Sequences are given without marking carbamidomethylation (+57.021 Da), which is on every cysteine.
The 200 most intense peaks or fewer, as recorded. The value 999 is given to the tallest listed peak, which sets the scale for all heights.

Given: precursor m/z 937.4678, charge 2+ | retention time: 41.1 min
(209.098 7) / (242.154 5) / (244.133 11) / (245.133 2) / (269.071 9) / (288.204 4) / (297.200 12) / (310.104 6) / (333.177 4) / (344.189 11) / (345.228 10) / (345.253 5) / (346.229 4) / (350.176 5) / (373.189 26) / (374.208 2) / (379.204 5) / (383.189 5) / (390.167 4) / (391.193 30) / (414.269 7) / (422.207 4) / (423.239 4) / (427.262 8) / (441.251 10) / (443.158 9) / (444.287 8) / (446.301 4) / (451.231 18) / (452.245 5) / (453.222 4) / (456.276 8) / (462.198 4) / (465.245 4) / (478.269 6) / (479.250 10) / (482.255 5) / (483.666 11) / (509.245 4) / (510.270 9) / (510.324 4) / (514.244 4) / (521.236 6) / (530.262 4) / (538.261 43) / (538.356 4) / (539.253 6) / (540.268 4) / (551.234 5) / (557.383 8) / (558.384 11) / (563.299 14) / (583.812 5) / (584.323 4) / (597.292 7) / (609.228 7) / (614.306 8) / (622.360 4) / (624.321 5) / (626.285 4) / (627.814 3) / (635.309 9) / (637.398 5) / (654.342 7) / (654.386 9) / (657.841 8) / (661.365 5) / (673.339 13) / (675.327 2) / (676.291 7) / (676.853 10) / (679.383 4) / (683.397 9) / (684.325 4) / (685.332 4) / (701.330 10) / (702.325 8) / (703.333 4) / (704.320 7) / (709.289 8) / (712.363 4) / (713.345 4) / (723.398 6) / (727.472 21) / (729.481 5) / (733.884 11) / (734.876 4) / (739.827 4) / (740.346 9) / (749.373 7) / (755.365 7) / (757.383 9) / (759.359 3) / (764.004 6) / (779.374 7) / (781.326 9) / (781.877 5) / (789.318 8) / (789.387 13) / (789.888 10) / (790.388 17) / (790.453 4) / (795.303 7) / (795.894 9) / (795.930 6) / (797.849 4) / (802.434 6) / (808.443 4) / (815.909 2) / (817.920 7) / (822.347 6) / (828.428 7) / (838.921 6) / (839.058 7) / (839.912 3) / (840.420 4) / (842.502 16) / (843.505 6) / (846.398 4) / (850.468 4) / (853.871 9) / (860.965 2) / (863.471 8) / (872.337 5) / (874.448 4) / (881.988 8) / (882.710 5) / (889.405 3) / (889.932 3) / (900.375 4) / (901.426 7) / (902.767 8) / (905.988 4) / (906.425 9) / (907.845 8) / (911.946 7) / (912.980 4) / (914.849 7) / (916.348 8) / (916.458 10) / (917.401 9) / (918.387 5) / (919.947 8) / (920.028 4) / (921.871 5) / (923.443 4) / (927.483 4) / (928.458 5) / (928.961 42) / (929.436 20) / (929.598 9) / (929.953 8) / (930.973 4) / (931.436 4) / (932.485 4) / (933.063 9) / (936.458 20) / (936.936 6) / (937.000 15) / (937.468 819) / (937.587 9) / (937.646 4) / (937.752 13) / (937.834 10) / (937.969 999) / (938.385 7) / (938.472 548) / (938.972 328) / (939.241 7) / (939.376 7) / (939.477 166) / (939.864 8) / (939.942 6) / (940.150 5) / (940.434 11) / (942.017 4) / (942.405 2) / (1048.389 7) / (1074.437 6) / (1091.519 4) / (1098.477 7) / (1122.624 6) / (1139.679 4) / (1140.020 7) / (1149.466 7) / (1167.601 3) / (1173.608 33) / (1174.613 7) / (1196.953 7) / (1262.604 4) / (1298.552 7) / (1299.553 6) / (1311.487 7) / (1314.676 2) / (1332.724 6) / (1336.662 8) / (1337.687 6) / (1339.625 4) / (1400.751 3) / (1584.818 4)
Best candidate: DKFFYTDDDGLLVGLR (confident)
Modified residues: none | Molecular formula: C86H128N20O27 | Matched intensity: 27% | Backbone bonds with an ion: 11 of 15 | Measured neutral mass: 1872.921 Da | Order taken from the database: D1-K2, T6-D7, G10-L11, L15-R16
Peak labels: b2 244.13, y2 288.20, y3 345.23, y3+i 346.23, b3-18 373.19, b3 391.19, int KFF 423.24, y4-17 427.26, y4 444.29, a4 510.27, b4-17 521.24, b4 538.26, y5 557.38, b5 701.33, y7 727.47, y14^2 815.91, y8 842.50, y8+i 843.51, a7 889.41, b7-17 900.38, b7 917.40, precursor-18^2 928.46, precursor-17^2 928.96, precursor^2 937.47, y11 1173.61, y11+i 1174.61, y12 1336.66

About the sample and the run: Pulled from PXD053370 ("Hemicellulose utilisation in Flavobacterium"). Organism(s): Flavobacterium sp. F52. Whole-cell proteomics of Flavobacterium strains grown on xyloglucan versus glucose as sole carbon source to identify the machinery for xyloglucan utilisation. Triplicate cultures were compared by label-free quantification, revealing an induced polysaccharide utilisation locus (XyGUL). Conditions of this sample: material: whole cells; medium: minimal A medium with glucose. Proteins were cut into peptides with trypsin. Acquisition instrument: Orbitrap Fusion.